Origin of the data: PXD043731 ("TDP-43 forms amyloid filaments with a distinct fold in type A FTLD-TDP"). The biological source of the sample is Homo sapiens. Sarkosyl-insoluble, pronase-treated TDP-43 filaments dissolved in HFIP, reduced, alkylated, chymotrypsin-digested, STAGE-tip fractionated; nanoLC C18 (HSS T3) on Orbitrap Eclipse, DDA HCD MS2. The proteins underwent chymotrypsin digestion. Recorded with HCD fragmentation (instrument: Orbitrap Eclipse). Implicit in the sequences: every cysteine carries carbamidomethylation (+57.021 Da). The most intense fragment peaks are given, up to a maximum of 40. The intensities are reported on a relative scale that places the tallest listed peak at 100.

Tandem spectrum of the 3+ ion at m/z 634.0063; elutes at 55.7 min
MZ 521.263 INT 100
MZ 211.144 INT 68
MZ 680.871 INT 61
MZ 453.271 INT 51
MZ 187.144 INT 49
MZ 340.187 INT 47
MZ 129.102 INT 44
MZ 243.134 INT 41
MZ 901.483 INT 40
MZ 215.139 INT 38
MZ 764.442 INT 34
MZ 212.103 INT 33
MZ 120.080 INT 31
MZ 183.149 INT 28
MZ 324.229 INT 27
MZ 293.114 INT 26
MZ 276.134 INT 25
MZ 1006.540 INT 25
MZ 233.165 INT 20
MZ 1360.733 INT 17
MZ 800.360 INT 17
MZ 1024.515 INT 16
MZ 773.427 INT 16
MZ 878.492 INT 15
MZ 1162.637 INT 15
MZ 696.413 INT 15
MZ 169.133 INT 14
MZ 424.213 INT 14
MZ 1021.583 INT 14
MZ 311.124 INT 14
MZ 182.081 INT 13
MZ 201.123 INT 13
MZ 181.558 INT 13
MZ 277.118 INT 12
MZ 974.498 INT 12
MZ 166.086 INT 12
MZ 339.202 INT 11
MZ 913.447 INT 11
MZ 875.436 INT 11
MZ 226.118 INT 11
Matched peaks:
- 680.87: y12++
- 187.14: a2
- 215.14: b2
- 764.44: y6
- 1006.54: y8
- 1360.73: y12
- 878.49: y7
- 1162.64: y10
What it could be:
1) TLNPNPTGVQNPHIERL | 90%
Modified residues: none; Elemental formula: C82H134N26O26; Precursor mass error: +0.4 ppm; Share of listed intensity explained: 24%; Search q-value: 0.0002; Protein match: Dual specificity mitogen-activated protein kinase kinase 4 (MAP2K4, P45985); Protein positions: 60-76; Order not fixed by the main ion series: T1-L2, N3-N5, P6-T7, G8-V9, P12-L17